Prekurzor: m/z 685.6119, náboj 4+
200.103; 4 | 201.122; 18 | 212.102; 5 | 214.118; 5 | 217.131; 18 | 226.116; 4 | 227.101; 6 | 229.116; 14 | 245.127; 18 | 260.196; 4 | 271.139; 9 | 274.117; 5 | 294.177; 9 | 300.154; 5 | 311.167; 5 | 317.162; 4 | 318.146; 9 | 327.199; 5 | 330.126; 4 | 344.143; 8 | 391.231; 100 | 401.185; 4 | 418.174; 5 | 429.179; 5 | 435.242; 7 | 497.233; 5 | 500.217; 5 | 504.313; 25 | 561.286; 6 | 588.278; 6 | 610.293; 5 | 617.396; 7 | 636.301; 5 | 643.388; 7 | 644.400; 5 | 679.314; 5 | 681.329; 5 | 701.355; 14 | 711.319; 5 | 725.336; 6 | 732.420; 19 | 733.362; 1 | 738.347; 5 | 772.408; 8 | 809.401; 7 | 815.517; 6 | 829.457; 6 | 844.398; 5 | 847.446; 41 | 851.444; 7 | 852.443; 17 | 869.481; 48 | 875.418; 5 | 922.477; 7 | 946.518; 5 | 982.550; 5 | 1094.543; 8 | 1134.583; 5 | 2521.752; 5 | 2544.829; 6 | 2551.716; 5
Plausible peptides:
1. AAQM[+15.9949]GILALMVHEQLGNVDDILPFK	98%
Mods: oxidation on M4
Elemental formula: C122H199N31O36S2
Mass error: +1.8 ppm
Bonds covered: 12 of 24
Source protein: Protein fucoxanthin chlorophyll a/c protein (PTTT1_LOCUS16897, A0A8J9S4P9)
Position in protein: 178-202
Protein's organism: Phaeodactylum tricornutum
Peaks accounted for:
y2 294.177
y3 391.231
y4 504.313
y5 617.396
y6 732.420
y7 847.446
y8 946.518
b3 271.139
b4 418.174
b6 588.278
b7 701.355
b8 772.408
y7-H2O 829.457
internal AQ 200.103
internal DI-CO 201.122
internal NV 214.118
internal PF-CO 217.131
internal DI 229.116
internal PF 245.127
internal M[+15.9949]GI 318.146
internal VDD 330.126
internal DDI 344.143

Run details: The origin of the sample is Phaeodactylum tricornutum. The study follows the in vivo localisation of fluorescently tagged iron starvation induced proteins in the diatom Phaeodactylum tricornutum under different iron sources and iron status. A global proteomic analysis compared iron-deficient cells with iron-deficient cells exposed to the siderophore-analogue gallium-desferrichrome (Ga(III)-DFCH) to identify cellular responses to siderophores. For digestion, trypsin was used. Instrument = Q Exactive Plus.